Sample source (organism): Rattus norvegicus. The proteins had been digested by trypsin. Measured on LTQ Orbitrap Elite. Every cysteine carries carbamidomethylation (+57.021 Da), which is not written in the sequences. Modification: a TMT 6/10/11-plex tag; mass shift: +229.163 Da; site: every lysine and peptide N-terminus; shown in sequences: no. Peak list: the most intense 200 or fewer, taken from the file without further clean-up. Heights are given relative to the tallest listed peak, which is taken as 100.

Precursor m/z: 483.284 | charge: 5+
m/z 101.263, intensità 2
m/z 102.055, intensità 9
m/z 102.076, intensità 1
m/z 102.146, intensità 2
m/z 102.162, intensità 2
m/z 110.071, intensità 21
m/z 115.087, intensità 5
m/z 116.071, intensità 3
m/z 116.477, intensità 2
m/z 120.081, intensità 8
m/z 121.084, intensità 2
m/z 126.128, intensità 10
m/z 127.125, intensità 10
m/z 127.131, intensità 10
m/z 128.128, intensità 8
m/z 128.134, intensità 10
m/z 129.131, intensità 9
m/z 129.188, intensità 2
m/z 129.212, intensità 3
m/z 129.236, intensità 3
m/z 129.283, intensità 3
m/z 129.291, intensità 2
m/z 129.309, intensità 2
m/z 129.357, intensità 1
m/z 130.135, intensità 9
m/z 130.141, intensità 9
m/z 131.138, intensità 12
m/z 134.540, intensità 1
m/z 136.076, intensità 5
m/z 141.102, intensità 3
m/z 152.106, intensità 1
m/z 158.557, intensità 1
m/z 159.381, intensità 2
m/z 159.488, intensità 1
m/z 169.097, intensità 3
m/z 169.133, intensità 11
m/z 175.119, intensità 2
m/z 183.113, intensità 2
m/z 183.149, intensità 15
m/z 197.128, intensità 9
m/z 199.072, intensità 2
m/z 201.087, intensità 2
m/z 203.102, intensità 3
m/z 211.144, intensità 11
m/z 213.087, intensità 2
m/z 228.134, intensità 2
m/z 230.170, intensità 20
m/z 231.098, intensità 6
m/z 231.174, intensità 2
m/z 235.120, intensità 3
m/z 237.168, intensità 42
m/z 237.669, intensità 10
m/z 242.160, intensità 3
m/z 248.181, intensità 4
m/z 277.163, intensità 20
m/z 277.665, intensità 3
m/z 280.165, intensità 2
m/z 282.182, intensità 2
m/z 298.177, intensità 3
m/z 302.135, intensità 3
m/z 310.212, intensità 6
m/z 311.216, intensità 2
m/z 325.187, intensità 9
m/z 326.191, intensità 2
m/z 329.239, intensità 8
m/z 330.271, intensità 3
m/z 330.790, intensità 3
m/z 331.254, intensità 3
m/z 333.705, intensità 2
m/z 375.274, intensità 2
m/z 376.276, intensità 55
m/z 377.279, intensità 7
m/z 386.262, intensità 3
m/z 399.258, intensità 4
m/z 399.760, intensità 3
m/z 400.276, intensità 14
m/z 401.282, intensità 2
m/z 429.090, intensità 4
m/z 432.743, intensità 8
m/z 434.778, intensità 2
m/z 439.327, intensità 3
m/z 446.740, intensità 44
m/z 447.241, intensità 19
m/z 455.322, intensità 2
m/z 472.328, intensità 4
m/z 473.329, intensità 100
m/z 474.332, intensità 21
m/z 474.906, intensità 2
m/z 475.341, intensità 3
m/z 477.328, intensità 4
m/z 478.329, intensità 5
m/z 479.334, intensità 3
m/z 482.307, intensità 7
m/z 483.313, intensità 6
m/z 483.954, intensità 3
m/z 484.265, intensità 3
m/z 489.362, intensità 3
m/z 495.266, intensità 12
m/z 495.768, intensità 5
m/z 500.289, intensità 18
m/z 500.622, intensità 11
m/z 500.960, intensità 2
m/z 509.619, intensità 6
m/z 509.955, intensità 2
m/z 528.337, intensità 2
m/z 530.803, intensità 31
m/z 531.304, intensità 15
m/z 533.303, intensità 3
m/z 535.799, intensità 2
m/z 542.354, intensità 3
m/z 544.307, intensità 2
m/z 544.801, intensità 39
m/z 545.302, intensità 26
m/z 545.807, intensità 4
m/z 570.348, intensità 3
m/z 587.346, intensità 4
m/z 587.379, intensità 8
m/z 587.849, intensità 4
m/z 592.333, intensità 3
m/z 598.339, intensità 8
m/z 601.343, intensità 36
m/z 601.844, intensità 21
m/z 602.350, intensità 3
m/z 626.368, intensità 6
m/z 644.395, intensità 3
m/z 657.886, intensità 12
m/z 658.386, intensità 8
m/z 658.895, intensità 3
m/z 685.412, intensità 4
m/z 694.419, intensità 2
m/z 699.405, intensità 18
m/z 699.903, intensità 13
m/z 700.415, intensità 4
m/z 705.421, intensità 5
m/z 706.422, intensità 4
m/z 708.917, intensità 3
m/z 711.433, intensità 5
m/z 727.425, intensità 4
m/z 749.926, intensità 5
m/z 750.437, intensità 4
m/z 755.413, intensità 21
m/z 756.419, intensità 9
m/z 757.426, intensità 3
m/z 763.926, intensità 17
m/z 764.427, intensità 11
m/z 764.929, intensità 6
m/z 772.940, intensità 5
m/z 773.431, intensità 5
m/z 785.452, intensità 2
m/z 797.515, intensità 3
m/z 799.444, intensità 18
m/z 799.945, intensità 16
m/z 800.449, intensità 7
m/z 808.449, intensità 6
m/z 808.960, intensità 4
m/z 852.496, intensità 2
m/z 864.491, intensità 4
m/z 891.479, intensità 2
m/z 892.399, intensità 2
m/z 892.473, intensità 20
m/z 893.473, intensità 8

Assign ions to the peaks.
y1+ +K at 376.276, y2+ +P at 473.329, y2++ at 237.168, y5+ +PLN at 797.515, y5++ at 399.258, y6++ +A at 434.778, b1+ +V at 329.239, b2+ +A at 400.276, b4+ +PE at 626.368, b5+ +E at 755.413, b6+ +H at 892.473, b6++ at 446.740, b7++ +P at 495.266, b8++ +V at 544.801, b9++ +L at 601.343, b10++ +L at 657.886, b13++ +TEA at 808.449, y3-NH3+ at 570.348, b8-H2O++ at 535.799, b9-H2O++ at 592.333, b11-H2O++ at 699.405, b12-H2O++ at 763.926, b13-H2O++ at 799.444, internal-AP-CO at 141.102, internal-AP at 169.097, internal-PV-CO at 169.133, internal-PL-CO at 183.149, internal-PV at 197.128, internal-EA at 201.087, internal-TE-CO at 203.102, internal-PL at 211.144, internal-TE-H2O at 213.087, internal-LN at 228.134, internal-TE at 231.098, internal-HP at 235.120, internal-APL at 282.182, internal-TEA at 302.135, internal-PVL at 310.212, internal-PLN at 325.187, imm. E at 102.055, imm. H at 110.071, intact tag at 230.170, tag reporter at 126.128, tag reporter at 127.125, tag reporter at 127.131, tag reporter at 128.128, tag reporter at 128.134, tag reporter at 129.131, tag reporter at 130.135, tag reporter at 130.141, tag reporter at 131.138, intact tag 13C at 231.174, y2++ 13C at 237.669, internal-PVL 13C at 311.216, internal-PLN 13C at 326.191, y1+ 13C at 377.279, y5++ 13C at 399.760, b2+ 13C at 401.282, b6++ 13C at 447.241, y2+ 13C at 474.332, b7++ 13C at 495.768, b8++ 13C at 545.302, b8++ 13C2 at 545.807, b9++ 13C at 601.844, b9++ 13C2 at 602.350, b10++ 13C at 658.386, b11-H2O++ 13C at 699.903, b5+ 13C at 756.419, b5+ 13C2 at 757.426, b12-H2O++ 13C at 764.427, b12-H2O++ 13C2 at 764.929, b13-H2O++ 13C at 799.945, b13-H2O++ 13C2 at 800.449, b6+ 13C at 893.473

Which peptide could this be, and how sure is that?
#1 VAPEEHPVLLTEAPLNPK | 99%

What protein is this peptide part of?
Actin, cytoplasmic 2 (Actg1, P63259), residues 96 to 113; number of other genes with the same peptide: 6.

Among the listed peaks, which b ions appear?
b1, b2, b4, b5, b6, b7, b8, b9, b10 and b13.

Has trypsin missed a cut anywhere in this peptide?
None were missed.

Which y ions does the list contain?
y1, y2, y5 and y6.